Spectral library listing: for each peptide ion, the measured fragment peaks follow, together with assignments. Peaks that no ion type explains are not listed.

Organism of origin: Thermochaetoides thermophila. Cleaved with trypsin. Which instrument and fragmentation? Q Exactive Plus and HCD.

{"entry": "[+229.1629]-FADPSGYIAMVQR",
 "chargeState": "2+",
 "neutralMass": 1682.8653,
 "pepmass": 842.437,
 "mz": [104.053, 120.080, 136.075, 175.119, 230.170, 349.243, 377.237, 448.274, 563.301, 804.408, 833.436, 833.932, 939.476, 967.470, 1080.555, 1104.557, 1121.575, 1151.587, 1236.598, 1282.634, 1307.634],
 "intensity": [48, 56, 90, 142, 410, 59, 121, 86, 630, 53, 51, 71, 33, 133, 40, 33, 1000, 66, 57, 42, 87],
 "ion": ["Imm-M", "Imm-F", "Imm-Y", "y1+", "tag ion", "a1+", "b1+", "b2+", "b3+", "b6+", "prec-H2O++", "prec-NH3++", "a7+", "b7+", "b8+", "y10-NH3+", "y10+", "b9+", "y11+", "b10+", "y12+"]}
ID confidence: 99%

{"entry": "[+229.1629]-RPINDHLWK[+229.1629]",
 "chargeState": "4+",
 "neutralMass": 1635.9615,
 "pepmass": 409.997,
 "mz": [110.071, 159.091, 193.639, 230.170, 273.167, 321.516, 355.728, 376.275, 386.271, 413.241, 472.766, 481.771, 538.313, 545.328, 562.354, 579.380, 675.440, 808.452, 825.477],
 "intensity": [157, 153, 13, 96, 38, 18, 28, 362, 15, 1000, 51, 278, 25, 13, 444, 21, 43, 23, 55],
 "ion": ["Imm-H", "Imm-W", "b1++", "tag ion", "y2-NH3++", "b6+++", "b4++", "y1+", "b1+", "b5++", "b6-H2O++", "b6++", "b7++", "y2-NH3+", "y2+", "b3-NH3+", "y3+", "b5-NH3+", "b5+"]}
ID confidence: 99%

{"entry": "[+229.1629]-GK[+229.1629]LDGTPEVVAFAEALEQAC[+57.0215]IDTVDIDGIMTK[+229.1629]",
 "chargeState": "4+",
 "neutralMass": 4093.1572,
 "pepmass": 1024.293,
 "mz": [376.275, 477.322, 608.362, 628.865, 678.400, 727.933, 763.451, 778.466, 836.988, 872.504, 893.502, 937.024, 972.548, 1006.580, 1029.083, 1093.604, 1121.606, 1436.745],
 "intensity": [280, 261, 507, 152, 348, 327, 1000, 264, 711, 367, 406, 618, 605, 320, 238, 311, 535, 201],
 "ion": ["y1+", "y2+", "y3+", "b8++", "b9++", "b10++", "b11++", "y5+", "b12++", "b13++", "y6+", "b14++", "b15++", "y7+", "b16++", "b17++", "y8+", "y11+"]}
ID confidence: 99%

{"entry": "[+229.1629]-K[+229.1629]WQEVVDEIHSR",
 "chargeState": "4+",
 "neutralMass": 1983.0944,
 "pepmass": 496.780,
 "mz": [102.055, 110.071, 175.119, 200.108, 230.170, 245.077, 256.650, 262.150, 312.166, 321.170, 378.685, 382.181, 387.257, 399.209, 451.286, 492.278, 492.528, 512.293, 515.807, 565.341, 614.875, 623.326, 641.336, 672.389, 736.910, 739.339, 756.363, 793.454, 855.431, 954.502],
 "intensity": [80, 165, 120, 216, 73, 34, 113, 229, 66, 34, 38, 31, 83, 523, 306, 32, 37, 190, 1000, 570, 177, 64, 172, 825, 522, 28, 443, 67, 164, 36],
 "ion": ["Imm-E", "Imm-H", "y1+", "y3++", "tag ion", "int. DE", "y4++", "y2+", "y5-H2O++", "y5++", "y6++", "y3-NH3+", "b2++", "y3+", "b3++", "prec-H2O++++", "prec-NH3++++", "y4+", "b4++", "b5++", "b6++", "y5-H2O+", "y5+", "b7++", "b8++", "y6-NH3+", "y6+", "b9++", "y7+", "y8+"]}
ID confidence: 99%

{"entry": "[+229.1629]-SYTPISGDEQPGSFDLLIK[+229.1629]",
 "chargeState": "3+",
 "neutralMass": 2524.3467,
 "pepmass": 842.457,
 "mz": [120.080, 136.075, 155.081, 230.170, 242.113, 245.076, 260.087, 376.274, 480.266, 489.359, 504.207, 563.299, 581.312, 602.442, 609.867, 617.288, 715.527, 763.454, 791.448, 830.553, 878.481, 935.502, 977.622, 1023.555, 1050.528, 1064.655, 1121.675, 1179.571, 1218.727, 1279.635, 1307.629],
 "intensity": [134, 251, 103, 415, 141, 89, 154, 1000, 136, 871, 456, 84, 858, 617, 281, 88, 436, 168, 836, 427, 330, 165, 225, 94, 441, 101, 183, 359, 721, 185, 686],
 "ion": ["Imm-F", "Imm-Y", "int. PG", "tag ion", "int. PGS", "int. DE", "int. SGD", "y1+", "b2+", "y2+", "int. PGSFD", "b3-H2O+", "b3+", "y3+", "y9++", "int. PGSFDL", "y4+", "a5+", "b5+", "y5+", "b6+", "b7+", "y6+", "y17++", "b8+", "y7+", "y8+", "b9+", "y9+", "a10+", "b10+"]}
ID confidence: 99%

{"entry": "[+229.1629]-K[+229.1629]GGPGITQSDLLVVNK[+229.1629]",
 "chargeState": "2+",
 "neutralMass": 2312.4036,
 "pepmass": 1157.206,
 "mz": [230.169, 376.274, 473.288, 490.317, 559.431, 587.427, 589.385, 644.448, 688.454, 700.398, 701.471, 756.942, 801.537, 813.483, 813.981, 855.544, 863.021, 914.626, 940.634, 968.630, 1069.673, 1116.679, 1148.200, 1148.697, 1197.727, 1345.786, 1346.784, 1399.788, 1512.879, 1513.874, 1625.964, 1725.028, 1726.985],
 "intensity": [1000, 514, 69, 779, 110, 587, 740, 222, 371, 472, 236, 397, 127, 328, 375, 125, 241, 453, 191, 183, 113, 190, 280, 716, 171, 119, 127, 536, 84, 111, 311, 230, 95],
 "ion": ["tag ion", "y1+", "y2-NH3+", "y2+", "a1+", "b1+", "y3+", "b2+", "y4+", "b10++", "b3+", "b11++", "y5+", "b12++", "b12++ isotope", "b5+", "b13++", "y6+", "a6+", "b6+", "b7+", "y8+", "prec-H2O++", "prec-NH3++", "b8+", "y10+", "y10+ isotope", "b10+", "b11+", "b11+ isotope", "b12+", "b13+", "y15+"]}
ID confidence: 99%